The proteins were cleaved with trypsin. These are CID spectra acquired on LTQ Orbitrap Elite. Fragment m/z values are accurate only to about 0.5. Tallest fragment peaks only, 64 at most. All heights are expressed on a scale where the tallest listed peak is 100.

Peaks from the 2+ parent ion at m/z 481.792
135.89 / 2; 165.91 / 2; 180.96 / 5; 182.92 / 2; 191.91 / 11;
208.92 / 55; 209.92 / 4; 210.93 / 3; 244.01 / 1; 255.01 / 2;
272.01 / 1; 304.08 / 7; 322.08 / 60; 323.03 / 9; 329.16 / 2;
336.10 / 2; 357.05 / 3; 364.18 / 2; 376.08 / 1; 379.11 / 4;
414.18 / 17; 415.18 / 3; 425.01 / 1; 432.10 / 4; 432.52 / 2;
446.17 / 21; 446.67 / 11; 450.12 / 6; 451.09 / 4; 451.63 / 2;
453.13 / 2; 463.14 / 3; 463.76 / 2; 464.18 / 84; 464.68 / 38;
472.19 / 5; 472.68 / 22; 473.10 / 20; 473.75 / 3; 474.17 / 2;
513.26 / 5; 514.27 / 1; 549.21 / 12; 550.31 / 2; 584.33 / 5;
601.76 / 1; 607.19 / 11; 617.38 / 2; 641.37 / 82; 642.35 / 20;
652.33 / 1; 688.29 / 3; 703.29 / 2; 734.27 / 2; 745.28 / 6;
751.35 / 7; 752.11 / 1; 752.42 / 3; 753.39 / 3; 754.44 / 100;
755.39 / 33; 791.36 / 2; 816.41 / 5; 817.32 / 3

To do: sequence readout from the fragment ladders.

Charge 2+ and m/z 481.792 put the neutral mass of the precursor at 961.569 Da.

Reading the y ions from the C-terminus, with water plus a proton (19.018) as the start:
y? 414.18: +395.16 = a gap, left open
y? 513.26: +99.08 = V
y? 584.33: +71.07 = A
y? 641.37: +57.04 = G
y? 754.44: +113.07 = L/I
What is left from the last y ion to MH+: 208.14 = a gap consistent with A + H

b series (read from the N-terminus; start 1.007, a proton):
b2 208.92: +207.91 = a gap consistent with A + H
b3 322.08: +113.16 = L/I
b4 379.11: +57.03 = G
b5 450.12: +71.01 = A
b6 549.21: +99.09 = V
b8 703.29: +154.08 = a gap consistent with G + P
b9 816.41: +113.12 = L/I
MH+ less water exceeds the last b ion by 128.16, corresponding to K/Q

The steps fix [gap 207.91]LGAV[gap 154.08]L(K/Q), where a mass stands for residues that they leave open. L is written for L/I.

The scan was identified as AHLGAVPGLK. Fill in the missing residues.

207.91 Da is AH, whose residues add up to 208.096.
154.08 Da is PG, whose residues add up to 154.074.
Its calculated mass is 961.571 Da, and the precursor gives 961.569.

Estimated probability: 0.99
Identified fragments: y4 = 414.18; y5 = 513.26; y6 = 584.33; y7 = 641.37; y8 = 754.44; y9++ = 446.17; b2 = 208.92; b3 = 322.08; b4 = 379.11; b5 = 450.12; b6 = 549.21; b8 = 703.29; b9 = 816.41; b3-H2O = 304.08; b5-H2O = 432.10; a2 = 180.96; precursor-H2O++ = 472.68; y4 13C = 415.18; y5 13C = 514.27; b6 13C = 550.31; y7 13C = 642.35; y8 13C = 755.39